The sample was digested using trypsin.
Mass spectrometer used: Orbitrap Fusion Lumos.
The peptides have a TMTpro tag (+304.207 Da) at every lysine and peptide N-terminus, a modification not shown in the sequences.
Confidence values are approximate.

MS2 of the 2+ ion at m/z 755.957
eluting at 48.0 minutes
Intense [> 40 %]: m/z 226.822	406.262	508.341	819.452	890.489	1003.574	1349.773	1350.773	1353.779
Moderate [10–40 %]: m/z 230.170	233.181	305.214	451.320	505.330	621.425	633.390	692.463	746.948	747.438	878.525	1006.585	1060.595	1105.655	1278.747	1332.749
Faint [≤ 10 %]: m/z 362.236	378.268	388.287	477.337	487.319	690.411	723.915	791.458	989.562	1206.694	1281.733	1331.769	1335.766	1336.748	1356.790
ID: TVQGEAIGK
Posterior probability: 99%
Mods: only the fixed ones | Formula: C54[13C]14H117N13[15N]4O20 | Share of listed intensity explained: 55% | Bond coverage: 8 of 8 | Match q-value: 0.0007 | Species: Bdellovibrio bacteriovorus | Termini: one end was not made by the enzyme | Order taken from the database: none
Assigned peaks: [(451.320, "y1"), (508.341, "y2"), (621.425, "y3"), (692.463, "y4"), (878.525, "y6"), (1006.585, "y7"), (1105.655, "y8"), (406.262, "b1"), (505.330, "b2"), (633.390, "b3"), (690.411, "b4"), (819.452, "b5"), (890.489, "b6"), (1003.574, "b7"), (1060.595, "b8"), (989.562, "y7-17"), (487.319, "b2-18"), (378.268, "a1"), (477.337, "a2"), (791.458, "a5"), (746.948, "prec-18^2+"), (747.438, "prec-17^2+"), (305.214, "whole tag")]